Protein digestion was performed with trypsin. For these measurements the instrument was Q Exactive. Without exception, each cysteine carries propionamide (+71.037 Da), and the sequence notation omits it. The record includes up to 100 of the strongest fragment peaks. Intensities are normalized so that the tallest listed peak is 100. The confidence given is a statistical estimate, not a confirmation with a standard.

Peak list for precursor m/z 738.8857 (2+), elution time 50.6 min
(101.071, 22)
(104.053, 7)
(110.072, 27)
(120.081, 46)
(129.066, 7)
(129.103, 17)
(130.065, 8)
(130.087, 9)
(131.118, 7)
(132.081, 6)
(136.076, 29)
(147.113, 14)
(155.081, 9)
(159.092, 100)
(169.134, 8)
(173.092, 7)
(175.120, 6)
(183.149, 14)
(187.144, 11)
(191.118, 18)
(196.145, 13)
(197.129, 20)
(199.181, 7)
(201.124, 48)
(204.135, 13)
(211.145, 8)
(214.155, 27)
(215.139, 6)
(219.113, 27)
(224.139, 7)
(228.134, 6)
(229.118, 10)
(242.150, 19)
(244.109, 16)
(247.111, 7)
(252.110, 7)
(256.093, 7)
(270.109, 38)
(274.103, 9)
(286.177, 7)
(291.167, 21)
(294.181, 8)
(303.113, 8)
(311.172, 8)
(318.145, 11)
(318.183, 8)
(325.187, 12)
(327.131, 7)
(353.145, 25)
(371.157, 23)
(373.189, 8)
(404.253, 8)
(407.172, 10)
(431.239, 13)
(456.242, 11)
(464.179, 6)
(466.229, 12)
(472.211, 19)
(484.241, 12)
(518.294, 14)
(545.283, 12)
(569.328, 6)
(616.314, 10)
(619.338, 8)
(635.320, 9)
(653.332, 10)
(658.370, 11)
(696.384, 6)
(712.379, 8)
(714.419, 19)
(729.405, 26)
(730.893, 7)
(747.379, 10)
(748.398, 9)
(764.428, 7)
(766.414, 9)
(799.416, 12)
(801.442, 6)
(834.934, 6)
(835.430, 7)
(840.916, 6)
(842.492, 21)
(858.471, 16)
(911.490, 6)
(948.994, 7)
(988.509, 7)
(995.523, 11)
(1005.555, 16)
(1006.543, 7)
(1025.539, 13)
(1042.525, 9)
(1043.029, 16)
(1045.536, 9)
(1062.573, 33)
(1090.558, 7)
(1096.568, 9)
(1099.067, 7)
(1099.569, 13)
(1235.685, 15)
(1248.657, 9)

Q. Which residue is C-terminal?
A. That is lysine (K).

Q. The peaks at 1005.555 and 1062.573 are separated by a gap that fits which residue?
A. The spacing comes out at 57.018. That corresponds to glycine (G), residue mass 57.021.

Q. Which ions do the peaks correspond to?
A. 159.092 Imm-W; 201.124 a(2); 120.081 Imm-F; 1062.573 y(9); 136.076 Imm-Y; 110.072 Imm-H; 729.405 y(6); 842.492 y(7); 129.103 y(1)-H2O; 1005.555 y(8); 147.113 y(1); 431.239 y(3); 545.283 y(4); 658.370 y(5); 229.118 b(2); 407.172 internal WGY; 616.314 y(10)-NH3(2+); 130.087 y(1)-NH3; 1045.536 y(9)-NH3; 1248.657 y(10); 712.379 y(6)-NH3; 294.181 y(2)

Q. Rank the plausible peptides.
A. DIWGYIALNHFK
Probability correct: 0.99
Competing matches: none